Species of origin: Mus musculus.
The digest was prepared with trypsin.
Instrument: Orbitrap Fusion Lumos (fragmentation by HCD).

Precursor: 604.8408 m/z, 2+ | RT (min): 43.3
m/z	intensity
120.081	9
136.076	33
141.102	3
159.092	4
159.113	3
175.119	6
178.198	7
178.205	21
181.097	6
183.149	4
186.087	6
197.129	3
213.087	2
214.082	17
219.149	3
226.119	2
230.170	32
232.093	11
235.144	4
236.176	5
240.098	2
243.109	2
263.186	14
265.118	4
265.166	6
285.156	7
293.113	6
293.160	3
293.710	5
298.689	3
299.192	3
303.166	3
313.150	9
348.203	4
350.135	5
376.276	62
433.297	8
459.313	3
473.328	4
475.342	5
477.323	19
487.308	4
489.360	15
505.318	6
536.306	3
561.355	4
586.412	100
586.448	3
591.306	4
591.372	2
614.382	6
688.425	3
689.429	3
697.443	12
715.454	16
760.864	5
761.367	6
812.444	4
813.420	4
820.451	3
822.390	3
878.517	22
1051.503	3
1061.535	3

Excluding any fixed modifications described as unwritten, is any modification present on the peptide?
Yes. Mods: a TMT 6/10/11-plex tag on K9.

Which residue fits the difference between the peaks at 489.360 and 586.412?
gap=97.052; residue=proline (P); residue mass=97.053

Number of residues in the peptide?
9 residues long.

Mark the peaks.
376.276 -> y1 | 489.360 -> y2 | 586.412 -> y3 | 715.454 -> y4 | 878.517 -> y5 | 232.093 -> b3 | 697.443 -> y4-H2O | 214.082 -> b3-H2O | 313.150 -> b4-H2O | 265.118 -> int YE-CO | 293.113 -> int YE | 136.076 -> immonium Y | 230.170 -> whole tag

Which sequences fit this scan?
1. SGSVYEPLK[TMT6plex] (99%)

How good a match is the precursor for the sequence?
The theoretical m/z is 604.8398, which gives an error of +1.6 ppm.

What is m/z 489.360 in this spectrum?
What appears at m/z 489.360 is y2, namely the last 2 residues (LK), charge 1+.

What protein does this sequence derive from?
Phosphorylase b kinase regulatory subunit beta (Phkb, Q7TSH2), residues 17 to 25.